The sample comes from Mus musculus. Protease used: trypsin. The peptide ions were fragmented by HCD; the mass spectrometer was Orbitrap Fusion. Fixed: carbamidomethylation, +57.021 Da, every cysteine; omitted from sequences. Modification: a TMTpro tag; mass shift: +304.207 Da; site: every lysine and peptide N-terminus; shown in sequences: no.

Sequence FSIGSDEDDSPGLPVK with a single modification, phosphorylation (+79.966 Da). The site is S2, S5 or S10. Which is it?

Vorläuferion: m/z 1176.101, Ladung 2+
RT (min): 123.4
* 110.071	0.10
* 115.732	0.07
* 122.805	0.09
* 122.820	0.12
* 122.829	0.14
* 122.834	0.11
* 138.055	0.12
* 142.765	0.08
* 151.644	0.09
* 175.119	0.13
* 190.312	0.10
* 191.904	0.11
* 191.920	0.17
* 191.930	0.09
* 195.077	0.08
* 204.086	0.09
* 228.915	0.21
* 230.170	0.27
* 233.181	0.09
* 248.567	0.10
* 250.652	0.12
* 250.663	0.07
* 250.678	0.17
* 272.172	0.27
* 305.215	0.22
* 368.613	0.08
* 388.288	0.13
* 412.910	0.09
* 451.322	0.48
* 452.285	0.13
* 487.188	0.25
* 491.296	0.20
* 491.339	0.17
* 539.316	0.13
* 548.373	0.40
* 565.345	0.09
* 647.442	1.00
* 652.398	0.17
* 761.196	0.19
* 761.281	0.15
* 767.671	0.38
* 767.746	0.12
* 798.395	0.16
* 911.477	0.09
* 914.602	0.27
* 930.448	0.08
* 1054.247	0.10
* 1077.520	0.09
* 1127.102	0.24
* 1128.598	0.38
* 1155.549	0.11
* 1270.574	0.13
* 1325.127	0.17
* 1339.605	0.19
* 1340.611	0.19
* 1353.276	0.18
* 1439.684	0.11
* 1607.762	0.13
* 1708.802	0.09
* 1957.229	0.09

It sits on S10: FSIGSDEDDS[Phospho]PGLPVK. S10, not S5, is consistent with b6 at 911.477, b8 at 1155.549 and b9 at 1270.574. The assignment to S10 agrees with b2 at 539.316, b3 at 652.398 and b9 at 1270.574, while the assignment to S2 does not.

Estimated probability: 90%
Peak assignments:
  305.22 whole tag
  451.32 y1
  452.29 b1
  539.32 b2
  647.44 y3
  652.40 b3
  911.48 b6
  914.60 y6
  1127.10 prec-H3PO4^2+
  1155.55 b8
  1270.57 b9
  1339.61 b10-H3PO4
  1340.61 b10-H3PO4 iso1